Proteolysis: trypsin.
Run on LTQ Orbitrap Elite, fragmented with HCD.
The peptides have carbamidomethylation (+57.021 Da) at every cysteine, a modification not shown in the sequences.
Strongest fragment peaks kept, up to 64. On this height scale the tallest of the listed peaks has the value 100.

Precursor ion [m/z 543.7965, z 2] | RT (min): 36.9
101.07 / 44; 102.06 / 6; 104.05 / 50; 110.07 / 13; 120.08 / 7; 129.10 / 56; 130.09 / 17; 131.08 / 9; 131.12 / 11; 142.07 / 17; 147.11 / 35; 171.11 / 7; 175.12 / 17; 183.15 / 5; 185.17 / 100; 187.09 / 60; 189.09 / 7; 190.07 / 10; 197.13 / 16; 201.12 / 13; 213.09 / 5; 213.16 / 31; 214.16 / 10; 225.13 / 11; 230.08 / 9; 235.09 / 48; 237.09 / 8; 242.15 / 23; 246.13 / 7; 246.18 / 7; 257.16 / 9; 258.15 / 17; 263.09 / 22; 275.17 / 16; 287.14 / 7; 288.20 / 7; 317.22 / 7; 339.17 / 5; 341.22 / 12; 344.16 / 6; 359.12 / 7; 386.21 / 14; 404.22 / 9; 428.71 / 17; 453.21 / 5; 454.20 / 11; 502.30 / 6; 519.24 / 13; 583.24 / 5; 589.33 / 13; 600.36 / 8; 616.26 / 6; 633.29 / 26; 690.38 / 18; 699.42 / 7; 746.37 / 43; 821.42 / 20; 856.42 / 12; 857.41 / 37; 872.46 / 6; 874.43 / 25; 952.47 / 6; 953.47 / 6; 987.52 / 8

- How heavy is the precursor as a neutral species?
  Neutral mass: 1085.578 Da; formula: (m/z − 1.00728) × 2.

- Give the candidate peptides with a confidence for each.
  VLQLNDEQK 99%

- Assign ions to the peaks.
  101.07,Imm-Q
102.06,Imm-E
129.10,y1-H2O
130.09,y1-NH3
147.11,y1
185.17,a2
213.16,b2
257.16,y2-H2O
258.15,y2-NH3
275.17,y2
341.22,b3
359.12,int. NDE
386.21,y3-H2O
404.22,y3
428.71,y7-H2O^2
519.24,y4
616.26,y5-NH3
633.29,y5
746.37,y6
856.42,y7-H2O
857.41,y7-NH3
874.43,y7
987.52,y8
Another precursor seems to contribute: MMMTSGQAVK [z=2] - y2 246.18, b2 263.09, y3 317.22, y5 502.30, y6 589.33, y7 690.38, y8 821.42, y9 952.47